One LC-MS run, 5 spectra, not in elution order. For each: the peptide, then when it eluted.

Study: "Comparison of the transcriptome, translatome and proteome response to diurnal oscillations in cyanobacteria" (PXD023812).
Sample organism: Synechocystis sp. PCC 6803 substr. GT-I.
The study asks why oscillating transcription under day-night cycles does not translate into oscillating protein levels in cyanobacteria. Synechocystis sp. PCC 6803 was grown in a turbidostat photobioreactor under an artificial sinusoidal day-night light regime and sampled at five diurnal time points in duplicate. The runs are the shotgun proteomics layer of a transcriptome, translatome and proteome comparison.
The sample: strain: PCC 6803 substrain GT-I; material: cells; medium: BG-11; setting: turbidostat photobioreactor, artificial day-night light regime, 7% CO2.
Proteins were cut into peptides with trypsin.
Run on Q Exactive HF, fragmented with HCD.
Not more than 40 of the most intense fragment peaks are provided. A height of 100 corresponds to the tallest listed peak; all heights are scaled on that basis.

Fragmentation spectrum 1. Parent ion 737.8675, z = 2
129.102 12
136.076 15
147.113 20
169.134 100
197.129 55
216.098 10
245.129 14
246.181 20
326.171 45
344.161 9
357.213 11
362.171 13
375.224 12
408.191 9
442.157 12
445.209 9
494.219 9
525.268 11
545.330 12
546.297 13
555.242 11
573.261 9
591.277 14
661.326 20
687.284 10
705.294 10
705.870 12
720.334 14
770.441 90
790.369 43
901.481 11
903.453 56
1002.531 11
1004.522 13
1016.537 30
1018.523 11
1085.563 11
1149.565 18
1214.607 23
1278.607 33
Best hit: PVEM(ox)TMPQGIEVK (very likely, 85%); else PVEMTM(ox)PQGIEVK (long shot, 10%)
These differ only in where the modification sits.
Interpreted peaks under the best match: 129.102 [y1-H2O], 147.113 [y1], 169.134 [a2], 197.129 [b2], 246.181 [y2], 326.171 [b3], 357.213 [y3-H2O], 375.224 [y3], 525.268 [internal PQGIE], 545.330 [y5], 687.284 [b6-H2O], 705.294 [b6], 705.870 [precursor-CH4SO 2+], 770.441 [y7], 901.481 [y8], 1002.531 [y9], 1085.563 [y10-CH4SO], 1149.565 [y10], 1214.607 [y11-CH4SO], 1278.607 [y11]
RT (min): 34.9

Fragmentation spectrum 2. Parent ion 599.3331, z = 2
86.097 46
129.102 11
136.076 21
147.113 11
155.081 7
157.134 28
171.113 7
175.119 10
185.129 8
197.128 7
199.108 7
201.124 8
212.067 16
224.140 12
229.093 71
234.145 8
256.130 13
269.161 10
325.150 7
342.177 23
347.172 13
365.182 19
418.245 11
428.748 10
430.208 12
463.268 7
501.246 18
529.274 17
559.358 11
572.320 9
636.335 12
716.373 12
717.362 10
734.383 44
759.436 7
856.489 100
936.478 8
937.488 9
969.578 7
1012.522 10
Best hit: NNLPAEGTLIR (near certain, 99%)
Interpreted peaks: 86.097 [imm L/I], 175.119 [y1], 212.067 [b2-NH3], 229.093 [b2], 325.150 [b3-NH3], 342.177 [b3], 428.748 [y8 2+], 559.358 [y5], 759.436 [y7], 856.489 [y8], 969.578 [y9]
RT (min): 35.6

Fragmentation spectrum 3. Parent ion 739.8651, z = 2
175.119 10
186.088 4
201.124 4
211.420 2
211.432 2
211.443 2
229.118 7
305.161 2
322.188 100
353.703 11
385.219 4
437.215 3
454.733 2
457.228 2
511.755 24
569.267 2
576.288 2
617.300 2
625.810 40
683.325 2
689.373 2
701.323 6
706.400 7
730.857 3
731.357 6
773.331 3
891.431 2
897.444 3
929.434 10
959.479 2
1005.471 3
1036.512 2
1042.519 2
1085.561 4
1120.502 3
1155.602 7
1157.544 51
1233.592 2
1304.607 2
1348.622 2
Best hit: IDLN(deam)NSDIRDFR (near certain, 99%)
Interpreted peaks: 175.119 [y1], 201.124 [a2], 229.118 [b2], 305.161 [y2-NH3], 322.188 [y2], 385.219 [internal DIR], 437.215 [y3], 454.733 [y7 2+], 457.228 [b4], 511.755 [y8 2+], 569.267 [y9 2+], 576.288 [y4-NH3], 617.300 [y10-NH3 2+], 625.810 [y10 2+], 683.325 [y11 2+], 689.373 [y5-NH3], 706.400 [y5], 730.857 [precursor-H2O 2+], 731.357 [precursor-NH3 2+], 773.331 [b7], 891.431 [y7-NH3], 1005.471 [y8-NH3], 1042.519 [b9], 1120.502 [y9-NH3], 1157.544 [b10], 1233.592 [y10-NH3], 1304.607 [b11], 1348.622 [y11-NH3]
RT (min): 38.1

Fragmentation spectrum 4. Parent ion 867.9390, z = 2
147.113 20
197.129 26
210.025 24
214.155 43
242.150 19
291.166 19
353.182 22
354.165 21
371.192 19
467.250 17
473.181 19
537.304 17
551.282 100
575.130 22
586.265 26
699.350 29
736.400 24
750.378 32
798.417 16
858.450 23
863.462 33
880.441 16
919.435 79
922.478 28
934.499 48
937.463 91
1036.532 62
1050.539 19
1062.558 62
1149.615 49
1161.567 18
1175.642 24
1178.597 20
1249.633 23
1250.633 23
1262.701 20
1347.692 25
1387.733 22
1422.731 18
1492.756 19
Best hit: SPQC(cam)LLVGSLEPYSGK (near certain, 99%)
Interpreted peaks: 147.113 [y1], 291.166 [y3], 473.181 [b4], 551.282 [y5], 586.265 [b5], 699.350 [b6], 798.417 [b7], 880.441 [y8], 937.463 [y9], 1036.532 [y10], 1149.615 [y11], 1262.701 [y12], 1422.731 [y13]
RT (min): 48.6

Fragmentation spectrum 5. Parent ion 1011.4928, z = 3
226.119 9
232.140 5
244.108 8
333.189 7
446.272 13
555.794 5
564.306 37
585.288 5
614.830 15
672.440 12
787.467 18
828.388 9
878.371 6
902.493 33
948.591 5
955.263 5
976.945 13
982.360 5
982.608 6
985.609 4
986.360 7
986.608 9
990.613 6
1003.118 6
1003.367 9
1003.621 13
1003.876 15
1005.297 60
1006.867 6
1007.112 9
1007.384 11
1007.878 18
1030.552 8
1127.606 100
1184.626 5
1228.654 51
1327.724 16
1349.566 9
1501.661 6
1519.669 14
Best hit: VLDQEGWFDSGDLGWVTPQN(deam)DLILTGR (near certain, 98%)
Interpreted peaks: 226.119 [internal PQ], 232.140 [y2], 244.108 [internal GW], 333.189 [y3], 446.272 [y4], 555.794 [y10-NH3 2+], 564.306 [y10 2+], 585.288 [b5], 614.830 [y11 2+], 672.440 [y6], 787.467 [y7], 828.388 [b7], 902.493 [y8], 1030.552 [y9], 1127.606 [y10], 1228.654 [y11], 1327.724 [y12], 1349.566 [b12], 1501.661 [b14-H2O], 1519.669 [b14]
RT (min): 72.2